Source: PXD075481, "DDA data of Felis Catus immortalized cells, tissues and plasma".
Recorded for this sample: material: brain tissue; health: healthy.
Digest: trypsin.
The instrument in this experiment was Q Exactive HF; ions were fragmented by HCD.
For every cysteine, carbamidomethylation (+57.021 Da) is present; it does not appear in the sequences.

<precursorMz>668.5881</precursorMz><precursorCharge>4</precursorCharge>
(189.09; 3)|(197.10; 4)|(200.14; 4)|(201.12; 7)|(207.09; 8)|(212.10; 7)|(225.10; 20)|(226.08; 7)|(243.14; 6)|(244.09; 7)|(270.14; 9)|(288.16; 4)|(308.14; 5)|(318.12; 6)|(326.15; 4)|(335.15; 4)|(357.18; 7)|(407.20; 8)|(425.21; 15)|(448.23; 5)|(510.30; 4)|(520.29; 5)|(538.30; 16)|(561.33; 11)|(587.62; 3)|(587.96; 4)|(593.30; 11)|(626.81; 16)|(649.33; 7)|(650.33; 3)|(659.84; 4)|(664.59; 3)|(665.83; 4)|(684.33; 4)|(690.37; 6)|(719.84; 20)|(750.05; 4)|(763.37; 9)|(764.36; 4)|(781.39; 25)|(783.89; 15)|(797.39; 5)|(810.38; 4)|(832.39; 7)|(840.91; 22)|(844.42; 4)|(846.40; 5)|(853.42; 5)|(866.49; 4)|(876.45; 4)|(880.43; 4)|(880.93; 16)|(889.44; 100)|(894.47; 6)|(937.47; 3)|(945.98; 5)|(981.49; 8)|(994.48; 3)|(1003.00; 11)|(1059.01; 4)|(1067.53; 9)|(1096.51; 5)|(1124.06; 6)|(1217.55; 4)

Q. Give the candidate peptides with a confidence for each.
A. {"HSTVLENLPNKADRDQYELLCR": "99%"}

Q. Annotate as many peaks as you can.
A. internal ST at 189.09 | a2+ at 197.10 | internal KA at 200.14 | internal TV at 201.12 | b2-H2O+ at 207.09 | internal PN at 212.10 | b2+ at 225.10 | internal EN-H2O at 226.08 | internal LE at 243.14 | internal EN at 244.09 | internal STV-H2O at 270.14 | internal STV at 288.16 | b3-H2O+ at 308.14 | y2-NH3+ at 318.12 | b3+ at 326.15 | y2+ at 335.15 | internal LEN at 357.18 | b4-H2O+ at 407.20 | b4+ at 425.21 | y3+ at 448.23 | a5+ at 510.30 | b5-H2O+ at 520.29 | b5+ at 538.30 | y14+++ at 593.30 | y9++ at 626.81 | b6-H2O+ at 649.33 | y10++ at 684.33 | y5+ at 690.37 | y11++ at 719.84 | b7-H2O+ at 763.37 | b7-NH3+ at 764.36 | b7+ at 781.39 | y12++ at 783.89 | y13-NH3++ at 832.39 | y13++ at 840.91 | y6+ at 853.42 | y14-H2O++ at 880.43 | y14-NH3++ at 880.93 | y14++ at 889.44 | b8+ at 894.47 | y15-NH3++ at 937.47 | y15++ at 945.98 | y7+ at 981.49 | y16-NH3++ at 994.48 | y16++ at 1003.00 | y17-NH3++ at 1059.01 | y17++ at 1067.53 | y8+ at 1096.51 | y18++ at 1124.06

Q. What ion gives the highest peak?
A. The signal at m/z 889.44 corresponds to y14++, namely the last 14 residues (PNKADRDQYELLCR), charge 2+.

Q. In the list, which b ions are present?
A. b2, b3, b4, b5, b7 and b8.